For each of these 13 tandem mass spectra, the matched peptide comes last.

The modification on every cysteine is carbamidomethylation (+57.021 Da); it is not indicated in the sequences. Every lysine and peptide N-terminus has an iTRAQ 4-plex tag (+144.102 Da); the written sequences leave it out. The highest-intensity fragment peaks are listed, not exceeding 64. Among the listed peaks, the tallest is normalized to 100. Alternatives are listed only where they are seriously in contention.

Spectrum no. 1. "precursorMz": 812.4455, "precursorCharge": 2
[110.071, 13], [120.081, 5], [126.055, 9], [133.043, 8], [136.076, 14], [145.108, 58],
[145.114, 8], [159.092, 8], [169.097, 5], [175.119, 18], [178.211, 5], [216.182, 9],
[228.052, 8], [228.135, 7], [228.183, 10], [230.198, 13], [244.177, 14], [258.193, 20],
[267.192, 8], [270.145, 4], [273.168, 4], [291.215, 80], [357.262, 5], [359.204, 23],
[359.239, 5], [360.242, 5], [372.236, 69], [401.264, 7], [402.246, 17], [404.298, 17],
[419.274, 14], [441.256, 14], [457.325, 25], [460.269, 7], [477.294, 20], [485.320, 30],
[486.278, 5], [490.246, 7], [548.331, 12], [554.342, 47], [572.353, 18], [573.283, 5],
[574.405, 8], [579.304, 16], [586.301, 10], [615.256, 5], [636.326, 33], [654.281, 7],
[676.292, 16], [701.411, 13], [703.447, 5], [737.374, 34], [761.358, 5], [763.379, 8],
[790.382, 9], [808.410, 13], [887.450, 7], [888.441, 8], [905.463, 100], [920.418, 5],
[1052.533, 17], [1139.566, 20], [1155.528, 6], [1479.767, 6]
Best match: LNISFPATGCQK
How sure: 0.99
Formula: C66[13C]6H118N18[15N]2O20S; Species: Mus musculus; Precursor neutral mass: 1622.876 Da
Fragment ions: immonium F 120.081, immonium C(cam) 133.043, tag ion 145.108, int. PA 169.097, int. NI 228.135, a1+ 230.198, b1+ 258.193, int. PAT 270.145, y1+ 291.215, b2+ 372.236, y2-H2O+ 401.264, y2-NH3+ 402.246, y2+ 419.274, a3+ 457.325, b3+ 485.320, b4-H2O+ 554.342, b4+ 572.353, y3+ 579.304, int. PATGCQ 615.256, y4+ 636.326, b5-H2O+ 701.411, y5+ 737.374, y6+ 808.410, y7-H2O+ 887.450, y7-NH3+ 888.441, y7+ 905.463, y8+ 1052.533, y9+ 1139.566

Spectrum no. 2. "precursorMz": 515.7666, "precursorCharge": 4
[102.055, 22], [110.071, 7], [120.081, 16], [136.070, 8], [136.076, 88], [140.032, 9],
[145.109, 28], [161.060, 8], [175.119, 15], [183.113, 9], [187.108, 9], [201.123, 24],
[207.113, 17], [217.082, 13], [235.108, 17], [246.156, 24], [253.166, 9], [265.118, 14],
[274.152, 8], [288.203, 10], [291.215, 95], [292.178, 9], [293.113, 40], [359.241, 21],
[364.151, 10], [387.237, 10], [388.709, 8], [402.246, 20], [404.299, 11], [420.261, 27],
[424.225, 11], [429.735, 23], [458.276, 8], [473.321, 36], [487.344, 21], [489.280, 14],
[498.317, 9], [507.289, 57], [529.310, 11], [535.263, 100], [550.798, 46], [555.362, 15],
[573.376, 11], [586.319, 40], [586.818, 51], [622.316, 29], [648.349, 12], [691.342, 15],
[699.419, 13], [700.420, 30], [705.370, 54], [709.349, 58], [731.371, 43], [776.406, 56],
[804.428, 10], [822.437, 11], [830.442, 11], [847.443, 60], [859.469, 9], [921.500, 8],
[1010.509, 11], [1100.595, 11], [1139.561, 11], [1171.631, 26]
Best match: FQDLGAAYEVLSDSEK
How sure: 0.99
Formula: C86[13C]6H142N20[15N]2O31; Species: Mus musculus; Precursor neutral mass: 2059.037 Da
Fragment ions: immonium E 102.055, immonium F 120.081, immonium Y 136.076, tag ion 145.109, int. LS-H2O 183.113, int. LS 201.123, int. AY-CO 207.113, int. SE 217.082, int. AY 235.108, int. YE-CO 265.118, y1+ 291.215, b1+ 292.178, int. YE 293.113, int. AYE 364.151, y2-H2O+ 402.246, y2+ 420.261, y3-H2O+ 489.280, y3+ 507.289, b3+ 535.263, y4+ 622.316, b4+ 648.349, y5-H2O+ 691.342, b5+ 705.370, y5+ 709.349, b6+ 776.406, y6-H2O+ 804.428, y6+ 822.437, b7+ 847.443, y7+ 921.500, b8+ 1010.509, b9+ 1139.561

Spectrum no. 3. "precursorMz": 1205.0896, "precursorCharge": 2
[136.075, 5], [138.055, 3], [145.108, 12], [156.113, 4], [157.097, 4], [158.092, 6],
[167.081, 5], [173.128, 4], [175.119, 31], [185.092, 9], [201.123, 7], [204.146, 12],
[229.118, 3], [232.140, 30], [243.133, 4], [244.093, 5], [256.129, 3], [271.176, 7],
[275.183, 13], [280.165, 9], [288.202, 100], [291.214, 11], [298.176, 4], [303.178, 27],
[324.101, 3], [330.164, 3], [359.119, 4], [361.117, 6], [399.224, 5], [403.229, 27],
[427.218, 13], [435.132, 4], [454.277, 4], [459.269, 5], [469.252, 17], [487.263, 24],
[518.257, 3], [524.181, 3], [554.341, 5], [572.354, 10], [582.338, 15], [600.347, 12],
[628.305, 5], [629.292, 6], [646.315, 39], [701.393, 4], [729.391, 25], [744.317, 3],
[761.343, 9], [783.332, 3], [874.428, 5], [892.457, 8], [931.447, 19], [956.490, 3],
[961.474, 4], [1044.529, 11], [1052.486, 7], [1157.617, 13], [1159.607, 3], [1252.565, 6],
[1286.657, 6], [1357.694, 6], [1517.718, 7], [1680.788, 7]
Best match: SAPSLEYCAELLGLDQDDLR
How sure: 0.99
Formula: C100[13C]3H165N26[15N]O37S; Species: Mus musculus; Precursor neutral mass: 2408.165 Da
Fragment ions: immonium Y 136.075, tag ion 145.108, int. PS-CO 157.097, y1-NH3+ 158.092, int. PS-H2O 167.081, int. SL-CO 173.128, y1+ 175.119, int. PS 185.092, int. SL 201.123, a1+ 204.146, int. LD 229.118, b1+ 232.140, int. LE 243.133, int. DQ 244.093, int. APS 256.129, y2-NH3+ 271.176, a2+ 275.183, int. PSL-H2O 280.165, y2+ 288.202, int. PSL 298.176, b2+ 303.178, int. YC 324.101, int. SLE 330.164, int. DQD 359.119, int. CAE 361.117, int. LGLD 399.224, y3+ 403.229, int. PSLE 427.218, a4+ 459.269, b4-H2O+ 469.252, b4+ 487.263, y4+ 518.257, int. EYCA 524.181, a5+ 572.354, b5-H2O+ 582.338, b5+ 600.347, y5-H2O+ 628.305, y5-NH3+ 629.292, y5+ 646.315, a6+ 701.393, b6+ 729.391, y6-NH3+ 744.317, y6+ 761.343, y7+ 874.428, b7+ 892.457, y8+ 931.447, y9+ 1044.529, b8+ 1052.486, y10+ 1157.617, b10+ 1252.565, y11+ 1286.657, y12+ 1357.694, y13+ 1517.718, y14+ 1680.788

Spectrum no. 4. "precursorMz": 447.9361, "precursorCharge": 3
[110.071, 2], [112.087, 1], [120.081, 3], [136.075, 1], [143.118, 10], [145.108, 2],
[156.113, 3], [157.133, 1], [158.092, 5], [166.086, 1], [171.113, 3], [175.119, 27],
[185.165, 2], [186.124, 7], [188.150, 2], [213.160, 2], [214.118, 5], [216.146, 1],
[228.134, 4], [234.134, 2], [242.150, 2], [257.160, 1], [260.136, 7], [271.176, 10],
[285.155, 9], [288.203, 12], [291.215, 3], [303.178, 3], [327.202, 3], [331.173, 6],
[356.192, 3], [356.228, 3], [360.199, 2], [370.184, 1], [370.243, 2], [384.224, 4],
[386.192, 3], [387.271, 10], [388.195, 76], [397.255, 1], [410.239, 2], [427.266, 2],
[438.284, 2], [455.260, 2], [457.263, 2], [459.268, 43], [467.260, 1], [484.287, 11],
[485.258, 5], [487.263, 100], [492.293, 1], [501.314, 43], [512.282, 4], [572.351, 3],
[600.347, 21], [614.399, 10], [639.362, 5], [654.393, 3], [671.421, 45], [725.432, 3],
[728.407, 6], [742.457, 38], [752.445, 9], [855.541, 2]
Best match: DAGVIAGLNVLR
How sure: 0.99
Formula: C56[13C]3H104N17[15N]O17; Precursor neutral mass: 1340.786 Da
Fragment ions: immonium R-NH3 112.087, int. GL-CO 143.118, tag ion 145.108, y1-NH3+ 158.092, int. GL 171.113, y1+ 175.119, int. VI-CO 185.165, int. NV-CO 186.124, int. VI 213.160, int. NV 214.118, int. LN 228.134, int. IAG 242.150, b1+ 260.136, y2-NH3+ 271.176, int. GLN 285.155, y2+ 288.203, a2+ 303.178, int. LNV 327.202, b2+ 331.173, int. AGLN 356.192, a3+ 360.199, b3-H2O+ 370.184, y3-NH3+ 370.243, int. GLNV 384.224, y3+ 387.271, b3+ 388.195, a4+ 459.268, y4-NH3+ 484.287, b4+ 487.263, y4+ 501.314, a5+ 572.351, b5+ 600.347, y5+ 614.399, y6-NH3+ 654.393, y6+ 671.421, y7-NH3+ 725.432, b7+ 728.407, y7+ 742.457, y8+ 855.541

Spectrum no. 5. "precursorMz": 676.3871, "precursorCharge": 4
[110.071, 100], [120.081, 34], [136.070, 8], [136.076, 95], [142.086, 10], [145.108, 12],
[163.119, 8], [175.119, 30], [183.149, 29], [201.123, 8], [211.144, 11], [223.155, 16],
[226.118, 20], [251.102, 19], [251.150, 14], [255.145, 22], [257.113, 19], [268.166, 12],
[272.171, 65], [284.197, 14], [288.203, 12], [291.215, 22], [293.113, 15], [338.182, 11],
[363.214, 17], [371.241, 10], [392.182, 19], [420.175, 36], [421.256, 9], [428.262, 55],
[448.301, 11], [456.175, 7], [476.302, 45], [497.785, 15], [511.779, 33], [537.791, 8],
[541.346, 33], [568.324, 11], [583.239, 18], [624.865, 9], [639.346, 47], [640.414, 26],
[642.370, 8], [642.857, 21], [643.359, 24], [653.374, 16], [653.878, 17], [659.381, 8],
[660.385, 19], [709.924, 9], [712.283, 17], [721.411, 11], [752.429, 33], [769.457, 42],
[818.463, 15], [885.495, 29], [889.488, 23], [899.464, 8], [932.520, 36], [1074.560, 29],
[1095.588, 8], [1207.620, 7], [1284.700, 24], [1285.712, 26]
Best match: FALPSPQHILGLPIGQHIYLSTR
How sure: 0.99
Formula: C124[13C]3H200N33[15N]O31; Species: Mus musculus; Precursor neutral mass: 2701.519 Da
Fragment ions: immonium H 110.071, immonium F 120.081, immonium Y 136.076, tag ion 145.108, y1+ 175.119, int. LP-CO 183.149, int. LS 201.123, int. LP 211.144, int. HI-CO 223.155, int. PQ 226.118, int. HI 251.150, int. GLP 268.166, int. ILG 284.197, b2+ 363.214, int. HILG 421.256, a3+ 448.301, b3+ 476.302, b8++ 511.779, y9++ 537.791, b9++ 568.324, b10++ 624.865, y5+ 639.346, b5-H2O+ 642.370, y11++ 642.857, y11++ isotope 643.359, b11++ 653.374, b11++ isotope 653.878, b5+ 660.385, b12++ 709.924, y6+ 752.429, b7+ 885.495, y7+ 889.488, y9+ 1074.560, y11+ 1284.700, y11+ isotope 1285.712

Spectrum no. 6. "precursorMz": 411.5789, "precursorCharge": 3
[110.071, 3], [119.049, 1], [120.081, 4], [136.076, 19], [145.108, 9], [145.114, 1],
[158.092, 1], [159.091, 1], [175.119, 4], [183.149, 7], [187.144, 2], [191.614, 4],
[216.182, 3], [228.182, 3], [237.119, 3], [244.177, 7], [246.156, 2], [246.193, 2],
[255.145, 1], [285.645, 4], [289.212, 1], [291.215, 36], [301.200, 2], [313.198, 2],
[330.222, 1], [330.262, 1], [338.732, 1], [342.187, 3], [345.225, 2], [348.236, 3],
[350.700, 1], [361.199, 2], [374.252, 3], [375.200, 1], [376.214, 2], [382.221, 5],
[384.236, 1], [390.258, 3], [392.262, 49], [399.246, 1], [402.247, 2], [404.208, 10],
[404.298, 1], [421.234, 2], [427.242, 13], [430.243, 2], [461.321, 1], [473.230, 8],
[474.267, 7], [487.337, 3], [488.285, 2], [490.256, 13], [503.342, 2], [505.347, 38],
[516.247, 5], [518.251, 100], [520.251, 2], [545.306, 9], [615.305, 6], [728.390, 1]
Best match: VCNPIITK
How sure: 0.99
Formula: C49[13C]6H97N13[15N]2O14S; Species: Mus musculus; Precursor neutral mass: 1231.715 Da
Fragment ions: tag ion 145.108, a1+ 216.182, b1+ 244.177, y1+ 291.215, y2-H2O+ 374.252, a2+ 376.214, y2+ 392.262, b2+ 404.208, y3-H2O+ 487.337, a3+ 490.256, y3+ 505.347, b3+ 518.251, b4+ 615.305, b5+ 728.390

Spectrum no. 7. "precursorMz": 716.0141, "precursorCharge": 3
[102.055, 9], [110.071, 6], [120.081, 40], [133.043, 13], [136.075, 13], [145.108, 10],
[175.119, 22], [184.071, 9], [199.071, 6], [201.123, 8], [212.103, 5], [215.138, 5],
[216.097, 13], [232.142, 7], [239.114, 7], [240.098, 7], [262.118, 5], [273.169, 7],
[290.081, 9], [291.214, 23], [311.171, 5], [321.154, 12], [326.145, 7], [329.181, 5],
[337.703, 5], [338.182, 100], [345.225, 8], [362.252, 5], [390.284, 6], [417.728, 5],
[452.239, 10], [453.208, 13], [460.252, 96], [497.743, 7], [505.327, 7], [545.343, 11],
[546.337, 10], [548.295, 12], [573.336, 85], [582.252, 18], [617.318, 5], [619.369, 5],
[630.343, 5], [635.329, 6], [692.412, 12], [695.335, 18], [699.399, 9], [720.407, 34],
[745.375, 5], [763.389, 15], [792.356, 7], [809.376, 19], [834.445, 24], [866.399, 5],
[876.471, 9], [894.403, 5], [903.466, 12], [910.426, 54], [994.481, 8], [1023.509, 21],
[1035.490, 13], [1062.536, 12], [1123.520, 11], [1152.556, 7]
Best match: SLDLFNCEITNLEDYR
How sure: 0.99
Formula: C90[13C]3H144N23[15N]O32S; Species: Mus musculus; Precursor neutral mass: 2145.020 Da
Fragment ions: immonium E 102.055, immonium F 120.081, immonium C(cam) 133.043, immonium Y 136.075, tag ion 145.108, y1+ 175.119, int. IT 215.138, int. TN 216.097, b1+ 232.142, int. FN 262.118, int. CE 290.081, int. ITN-H2O 311.171, y2-NH3+ 321.154, int. ITN 329.181, y2+ 338.182, b2+ 345.225, y3+ 453.208, b3+ 460.252, a4+ 545.343, b4+ 573.336, y4+ 582.252, a5+ 692.412, y5+ 695.335, b5+ 720.407, y6-NH3+ 792.356, y6+ 809.376, b6+ 834.445, y7+ 910.426, b7+ 994.481, y8+ 1023.509, b8+ 1123.520, y9+ 1152.556

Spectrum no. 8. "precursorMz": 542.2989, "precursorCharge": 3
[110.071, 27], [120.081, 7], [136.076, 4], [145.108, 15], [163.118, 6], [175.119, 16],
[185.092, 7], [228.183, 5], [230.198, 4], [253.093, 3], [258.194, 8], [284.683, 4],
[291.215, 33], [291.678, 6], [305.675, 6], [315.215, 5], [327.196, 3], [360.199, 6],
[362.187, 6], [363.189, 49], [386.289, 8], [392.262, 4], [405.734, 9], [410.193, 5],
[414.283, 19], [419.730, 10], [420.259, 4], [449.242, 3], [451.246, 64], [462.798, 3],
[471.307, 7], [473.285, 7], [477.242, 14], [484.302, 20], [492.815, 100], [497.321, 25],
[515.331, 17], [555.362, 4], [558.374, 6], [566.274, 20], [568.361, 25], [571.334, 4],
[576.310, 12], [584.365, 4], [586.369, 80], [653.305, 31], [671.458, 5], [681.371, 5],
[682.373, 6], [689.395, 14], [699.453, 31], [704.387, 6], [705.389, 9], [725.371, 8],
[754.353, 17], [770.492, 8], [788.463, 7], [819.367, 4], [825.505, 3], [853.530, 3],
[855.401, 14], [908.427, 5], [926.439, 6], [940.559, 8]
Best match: IGVTAIATTSDCK
How sure: 0.99
Formula: C63[13C]6H121N17[15N]2O23S; Species: Mus musculus; Precursor neutral mass: 1623.875 Da
Fragment ions: tag ion 145.108, a1+ 230.198, b1+ 258.194, y1+ 291.215, b2+ 315.215, a3+ 386.289, b3+ 414.283, y2+ 451.246, b4-H2O+ 497.321, b4+ 515.331, a5+ 558.374, y3+ 566.274, b5-H2O+ 568.361, b5+ 586.369, y4+ 653.305, a6+ 671.458, b6+ 699.453, y5+ 754.353, b7+ 770.492, b8-H2O+ 853.530, y6+ 855.401, y7-H2O+ 908.427, y7+ 926.439

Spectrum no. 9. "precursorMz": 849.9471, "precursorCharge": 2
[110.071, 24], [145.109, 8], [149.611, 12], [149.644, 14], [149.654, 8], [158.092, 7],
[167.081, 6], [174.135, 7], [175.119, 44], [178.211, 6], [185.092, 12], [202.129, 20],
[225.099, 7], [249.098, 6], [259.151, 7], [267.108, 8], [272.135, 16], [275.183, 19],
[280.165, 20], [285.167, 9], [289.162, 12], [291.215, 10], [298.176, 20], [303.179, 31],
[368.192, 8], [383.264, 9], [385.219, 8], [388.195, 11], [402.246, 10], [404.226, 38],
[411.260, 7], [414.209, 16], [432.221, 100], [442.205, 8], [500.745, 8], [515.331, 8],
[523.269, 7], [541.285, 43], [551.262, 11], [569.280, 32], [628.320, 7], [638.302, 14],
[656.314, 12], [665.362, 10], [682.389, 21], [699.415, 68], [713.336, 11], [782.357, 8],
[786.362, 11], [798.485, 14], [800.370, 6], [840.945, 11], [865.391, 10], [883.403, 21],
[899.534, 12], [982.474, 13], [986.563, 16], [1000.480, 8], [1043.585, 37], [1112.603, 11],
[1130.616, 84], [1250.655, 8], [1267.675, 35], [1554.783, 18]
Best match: GTEHSGSTVPSILNR
How sure: 0.99
Formula: C68[13C]3H119N22[15N]O25; Species: Mus musculus; Precursor neutral mass: 1697.880 Da
Fragment ions: immonium H 110.071, tag ion 145.109, y1-NH3+ 158.092, int. PS-H2O 167.081, a1+ 174.135, y1+ 175.119, int. PS 185.092, b1+ 202.129, int. HS 225.099, int. EH-H2O 249.098, int. EH 267.108, y2-NH3+ 272.135, a2+ 275.183, int. TVP-H2O 280.165, b2-H2O+ 285.167, y2+ 289.162, int. TVP 298.176, b2+ 303.179, y3-NH3+ 385.219, y3+ 402.246, a3+ 404.226, int. PSIL 411.260, b3-H2O+ 414.209, b3+ 432.221, b8-H2O++ 442.205, b9++ 500.745, y4+ 515.331, a4+ 541.285, b4+ 569.280, a5+ 628.320, b5-H2O+ 638.302, b5+ 656.314, y6-NH3+ 682.389, y6+ 699.415, b6+ 713.336, b7-H2O+ 782.357, y7+ 798.485, b7+ 800.370, precursor-H2O++ 840.945, b8-H2O+ 883.403, y8+ 899.534, b9-H2O+ 982.474, y9+ 986.563, b9+ 1000.480, y10+ 1043.585, y11-H2O+ 1112.603, y11+ 1130.616, y12-NH3+ 1250.655, y12+ 1267.675

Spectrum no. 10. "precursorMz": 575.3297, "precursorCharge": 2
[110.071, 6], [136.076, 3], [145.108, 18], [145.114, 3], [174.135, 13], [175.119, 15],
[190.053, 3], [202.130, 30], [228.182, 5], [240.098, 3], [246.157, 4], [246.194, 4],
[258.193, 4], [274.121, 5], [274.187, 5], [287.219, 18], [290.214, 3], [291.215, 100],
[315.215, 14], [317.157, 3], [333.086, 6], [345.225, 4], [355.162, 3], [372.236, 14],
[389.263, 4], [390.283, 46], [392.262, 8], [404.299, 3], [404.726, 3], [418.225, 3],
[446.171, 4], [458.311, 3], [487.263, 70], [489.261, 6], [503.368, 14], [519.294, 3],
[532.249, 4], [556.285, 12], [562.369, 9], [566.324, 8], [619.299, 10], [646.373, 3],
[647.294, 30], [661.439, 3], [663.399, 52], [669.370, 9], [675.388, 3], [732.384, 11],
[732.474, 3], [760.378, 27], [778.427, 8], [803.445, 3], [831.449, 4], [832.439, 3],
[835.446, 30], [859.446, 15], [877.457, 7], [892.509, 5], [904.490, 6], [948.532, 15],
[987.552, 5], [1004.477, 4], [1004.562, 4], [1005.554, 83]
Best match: GLGDCLVK
How sure: 0.99
Formula: C44[13C]6H88N12[15N]2O14S; Species: Mus musculus; Precursor neutral mass: 1148.645 Da
Fragment ions: tag ion 145.108, a1+ 174.135, b1+ 202.130, int. CL 274.121, y1-NH3+ 274.187, a2+ 287.219, y1+ 291.215, b2+ 315.215, int. GDC 333.086, b3+ 372.236, y2+ 390.283, y6++ 418.225, int. LGDC 446.171, b4+ 487.263, y3+ 503.368, precursor-H2O++ 566.324, a5+ 619.299, y4-NH3+ 646.373, b5+ 647.294, y4+ 663.399, a6+ 732.384, b6+ 760.378, y5+ 778.427, a7+ 831.449, y6+ 835.446, b7+ 859.446, y7+ 948.532

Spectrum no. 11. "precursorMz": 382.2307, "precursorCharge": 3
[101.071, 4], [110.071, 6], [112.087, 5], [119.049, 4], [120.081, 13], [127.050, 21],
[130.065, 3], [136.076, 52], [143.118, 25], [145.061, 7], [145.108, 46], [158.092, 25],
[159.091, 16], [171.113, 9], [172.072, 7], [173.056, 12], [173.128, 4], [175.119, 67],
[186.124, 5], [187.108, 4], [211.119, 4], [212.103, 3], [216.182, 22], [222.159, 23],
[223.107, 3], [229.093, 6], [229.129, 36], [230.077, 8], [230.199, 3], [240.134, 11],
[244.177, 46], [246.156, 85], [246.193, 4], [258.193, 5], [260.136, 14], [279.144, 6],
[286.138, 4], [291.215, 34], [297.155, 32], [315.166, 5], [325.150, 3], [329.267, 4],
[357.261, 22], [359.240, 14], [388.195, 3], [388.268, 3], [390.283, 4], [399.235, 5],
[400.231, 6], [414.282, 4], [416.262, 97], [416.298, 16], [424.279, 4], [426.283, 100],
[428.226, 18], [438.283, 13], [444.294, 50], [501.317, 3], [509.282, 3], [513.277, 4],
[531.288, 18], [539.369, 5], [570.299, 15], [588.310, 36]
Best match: VLSIGDGIAR
How sure: 0.99
Formula: C47[13C]3H89N14[15N]O15; Species: Mus musculus; Precursor neutral mass: 1143.670 Da
Fragment ions: immonium R-NH3 112.087, int. IG-CO 143.118, int. GD-CO 145.061, tag ion 145.108, y1-NH3+ 158.092, int. IG 171.113, int. GD 173.056, y1+ 175.119, a1+ 216.182, y2-NH3+ 229.129, int. GDG 230.077, b1+ 244.177, y2+ 246.156, int. IGD 286.138, a2+ 329.267, b2+ 357.261, y3+ 359.240, y4-NH3+ 399.235, y4+ 416.262, a3+ 416.298, b3-H2O+ 426.283, b3+ 444.294, y5-H2O+ 513.277, y5+ 531.288, b4-H2O+ 539.369, y6-H2O+ 570.299, y6+ 588.310

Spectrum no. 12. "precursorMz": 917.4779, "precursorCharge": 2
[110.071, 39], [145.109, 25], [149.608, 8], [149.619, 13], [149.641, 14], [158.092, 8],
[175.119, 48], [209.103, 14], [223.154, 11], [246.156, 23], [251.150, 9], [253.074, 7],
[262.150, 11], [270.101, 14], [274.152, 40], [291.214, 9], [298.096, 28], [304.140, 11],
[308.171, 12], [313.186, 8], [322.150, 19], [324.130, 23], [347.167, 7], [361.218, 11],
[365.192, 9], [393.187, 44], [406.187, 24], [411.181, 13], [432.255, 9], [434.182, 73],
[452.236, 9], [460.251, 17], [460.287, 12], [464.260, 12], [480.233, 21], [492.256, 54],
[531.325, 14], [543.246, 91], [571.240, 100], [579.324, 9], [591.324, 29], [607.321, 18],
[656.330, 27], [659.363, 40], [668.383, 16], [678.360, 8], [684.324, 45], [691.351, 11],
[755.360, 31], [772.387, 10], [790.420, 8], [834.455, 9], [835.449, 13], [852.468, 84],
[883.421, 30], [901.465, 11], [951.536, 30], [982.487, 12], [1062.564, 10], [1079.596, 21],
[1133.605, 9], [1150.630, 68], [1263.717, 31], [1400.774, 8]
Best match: ECHLAQVPSHAVVSR
How sure: 0.99
Formula: C75[13C]3H128N25[15N]O23S; Species: Mus musculus; Precursor neutral mass: 1832.941 Da
Fragment ions: immonium H 110.071, tag ion 145.109, y1-NH3+ 158.092, y1+ 175.119, int. HA 209.103, int. HL-CO 223.154, a1+ 246.156, int. HL 251.150, y2+ 262.150, int. CH-CO 270.101, b1+ 274.152, int. CH 298.096, int. PSH-H2O 304.140, int. HAV 308.171, int. LAQ 313.186, int. PSH 322.150, y3+ 361.218, int. PSHA 393.187, a2+ 406.187, int. CHL 411.181, b2+ 434.182, y4+ 460.287, int. PSHAV 492.256, y5+ 531.325, a3+ 543.246, b3+ 571.240, int. PSHAVV 591.324, a4+ 656.330, y6+ 668.383, b4+ 684.324, b5+ 755.360, y14-NH3++ 772.387, y8-H2O+ 834.455, y8-NH3+ 835.449, y8+ 852.468, b6+ 883.421, y9+ 951.536, b7+ 982.487, y10-NH3+ 1062.564, y10+ 1079.596, y11-NH3+ 1133.605, y11+ 1150.630, y12+ 1263.717, y13+ 1400.774

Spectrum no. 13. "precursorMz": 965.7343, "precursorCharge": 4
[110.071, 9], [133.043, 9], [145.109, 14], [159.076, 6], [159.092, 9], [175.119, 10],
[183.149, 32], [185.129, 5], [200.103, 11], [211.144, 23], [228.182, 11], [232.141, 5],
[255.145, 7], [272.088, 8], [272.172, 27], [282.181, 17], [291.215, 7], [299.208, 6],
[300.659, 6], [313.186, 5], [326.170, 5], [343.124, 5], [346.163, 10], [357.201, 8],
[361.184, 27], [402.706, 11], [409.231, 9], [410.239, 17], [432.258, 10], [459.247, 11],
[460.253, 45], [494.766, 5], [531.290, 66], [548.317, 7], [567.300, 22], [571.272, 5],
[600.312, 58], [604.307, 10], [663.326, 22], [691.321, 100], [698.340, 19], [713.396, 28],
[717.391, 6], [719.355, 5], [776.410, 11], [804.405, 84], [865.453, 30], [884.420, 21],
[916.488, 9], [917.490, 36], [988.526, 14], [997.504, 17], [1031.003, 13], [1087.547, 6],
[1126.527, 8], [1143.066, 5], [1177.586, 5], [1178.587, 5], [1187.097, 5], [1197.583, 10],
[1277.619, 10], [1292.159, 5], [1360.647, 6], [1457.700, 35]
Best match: SEVACLLASSDPLAQISEDKPYAELWMGTHPR
How sure: 0.99
Formula: C164[13C]6H267N43[15N]2O53S2; Species: Mus musculus; Precursor neutral mass: 3858.908 Da
Fragment ions: immonium H 110.071, immonium C(cam) 133.043, tag ion 145.109, int. AS 159.076, immonium W 159.092, y1+ 175.119, int. PL-CO 183.149, int. LA 185.129, int. AQ 200.103, int. PL 211.144, b1+ 232.141, y2-NH3+ 255.145, y2+ 272.172, int. PLA 282.181, int. LAQ 313.186, int. DPL 326.170, b2+ 361.184, y3+ 409.231, int. PLAQ 410.239, a3+ 432.258, b3+ 460.253, b4+ 531.290, y5+ 567.300, int. SEDK 604.307, a5+ 663.326, b5+ 691.321, y6+ 698.340, a6+ 776.410, b6+ 804.405, y13++ 865.453, y7+ 884.420, b7+ 917.490, b8+ 988.526, y8+ 997.504, y16++ 1031.003, y17++ 1087.547, y18-NH3++ 1143.066, y19-NH3++ 1178.587, y19++ 1187.097, y10+ 1197.583, b11+ 1277.619, y21++ 1292.159, y11+ 1360.647, y12+ 1457.700

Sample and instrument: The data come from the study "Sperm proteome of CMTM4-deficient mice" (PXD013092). Sample species: Mus musculus. Sample conditions: material: sperm; itraq mix: Cmtm4 knockout and wild type. The protein sample was treated with trypsin for digestion. Measured on Q Exactive.